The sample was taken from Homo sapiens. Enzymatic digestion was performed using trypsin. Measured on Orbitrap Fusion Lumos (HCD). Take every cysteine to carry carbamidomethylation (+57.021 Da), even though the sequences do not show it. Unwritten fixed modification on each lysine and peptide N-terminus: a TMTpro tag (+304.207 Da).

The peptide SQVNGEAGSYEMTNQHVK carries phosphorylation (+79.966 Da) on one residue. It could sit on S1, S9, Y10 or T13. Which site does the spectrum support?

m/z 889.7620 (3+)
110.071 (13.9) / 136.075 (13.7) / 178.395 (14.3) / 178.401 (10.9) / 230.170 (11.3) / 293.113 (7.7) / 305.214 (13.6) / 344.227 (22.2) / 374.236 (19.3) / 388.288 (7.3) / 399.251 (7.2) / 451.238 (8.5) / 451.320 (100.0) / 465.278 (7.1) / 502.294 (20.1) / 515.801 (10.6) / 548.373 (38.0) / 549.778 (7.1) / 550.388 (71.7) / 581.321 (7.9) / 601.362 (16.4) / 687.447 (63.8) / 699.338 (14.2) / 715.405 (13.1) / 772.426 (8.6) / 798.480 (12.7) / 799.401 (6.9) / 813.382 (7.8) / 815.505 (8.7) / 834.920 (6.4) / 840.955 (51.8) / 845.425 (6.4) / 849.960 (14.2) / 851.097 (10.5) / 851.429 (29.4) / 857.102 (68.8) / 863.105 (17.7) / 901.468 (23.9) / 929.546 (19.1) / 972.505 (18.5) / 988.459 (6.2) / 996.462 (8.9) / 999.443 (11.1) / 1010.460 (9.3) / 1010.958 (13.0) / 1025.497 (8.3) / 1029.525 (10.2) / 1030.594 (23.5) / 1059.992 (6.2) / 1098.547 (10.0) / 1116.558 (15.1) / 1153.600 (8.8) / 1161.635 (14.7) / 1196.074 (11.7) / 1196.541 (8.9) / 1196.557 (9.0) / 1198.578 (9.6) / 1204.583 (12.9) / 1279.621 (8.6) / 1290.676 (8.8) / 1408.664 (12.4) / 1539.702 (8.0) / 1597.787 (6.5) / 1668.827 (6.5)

The modification must be on S1, not on S9, to fit b3 at 699.338, b4 at 813.382 and b6 at 999.443. Judged by b3 at 699.338, b4 at 813.382 and b6 at 999.443, the fit is to S1 and not to Y10. Putting the modification on S1 matches b3 at 699.338, y6 at 1030.594 and y7 at 1161.635; putting it on T13 does not. S1 bears the modification, and the peptide is S(+79.97)QVNGEAGSYEMTNQHVK.

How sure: 0.99
Peak annotations:
y1 451.320
y2 550.388
prec-H3PO4+++ 857.102
y3 687.447
b6-H3PO4 901.468
y6 1030.594
y3++ 344.227
b2-H3PO4 502.294
y5 929.546
b7-H3PO4 972.505
b3-H3PO4 601.362
b9-H3PO4 1116.558
y7 1161.635
b3 699.338
immonium H 110.071
immonium Y 136.075
intact tag 305.214
b4-H3PO4 715.405
b16-H3PO4++ 13C 1010.958
y4-NH3 798.480
b11-H3PO4 1408.664
b6 999.443
y6++ 515.801
b8-H3PO4 1029.525
b16-H3PO4++ 1010.460
y8 1290.676
y4 815.505
b10-H3PO4 1279.621
b5-H3PO4 772.426
y16-H2O++ 1025.497
b12-H3PO4 1539.702
y7++ 581.321
b4 813.382
internal YE 293.113
y5++ 465.278
y11++ 799.401
y11 1597.787
y12 1668.827
y12++ 834.920
b17-H3PO4++ 1059.992